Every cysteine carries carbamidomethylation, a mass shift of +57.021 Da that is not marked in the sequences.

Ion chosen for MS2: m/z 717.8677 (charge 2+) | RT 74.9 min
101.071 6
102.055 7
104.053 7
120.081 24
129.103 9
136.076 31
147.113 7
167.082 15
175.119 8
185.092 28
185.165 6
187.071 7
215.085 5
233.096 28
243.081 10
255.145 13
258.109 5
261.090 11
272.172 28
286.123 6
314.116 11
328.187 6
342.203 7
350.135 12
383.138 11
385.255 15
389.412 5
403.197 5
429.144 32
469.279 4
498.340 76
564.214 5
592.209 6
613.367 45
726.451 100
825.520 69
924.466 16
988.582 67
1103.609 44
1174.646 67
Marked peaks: 175.119: y1 +R, 272.172: y2 +P, 385.255: y3 +L, 498.340: y4 +I, 613.367: y5 +D, 726.451: y6 +L, 825.520: y7 +V, 988.582: y8 +Y, 1103.609: y9 +D, 1174.646: y10 +A, 261.090: b2 +EM, 255.145: y2-NH3, 243.081: b2-H2O, 314.116: b3-H2O, 429.144: b4-H2O, 592.209: b5-H2O, 102.055: a1, 233.096: a2, 187.071: int(AD), 328.187: int(VLD), 342.203: int(LDI), 350.135: int(ADY), 104.053: imm(M), 136.076: imm(Y)
Sequence: EMADYVLDILPR (prob. 99%)
PTMs: none
Monoisotopic mass: 1433.7225 Da
Cleavages seen: 10 of 11
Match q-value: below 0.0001
Protein: Cytidylyltransferase (FUT82_00120, A0A0B7GWJ9)
Position in protein: 339-350
Neutral mass: 1433.721 Da

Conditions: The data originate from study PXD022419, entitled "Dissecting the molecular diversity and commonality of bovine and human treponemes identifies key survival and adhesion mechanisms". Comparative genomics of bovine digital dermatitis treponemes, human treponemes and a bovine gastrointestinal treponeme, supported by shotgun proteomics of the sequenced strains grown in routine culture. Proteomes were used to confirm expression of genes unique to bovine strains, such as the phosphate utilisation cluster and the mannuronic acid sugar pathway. Sample details: organism: Treponema phagedenis; material: cell pellet. For digestion, trypsin was used. Source instrument: Q Exactive.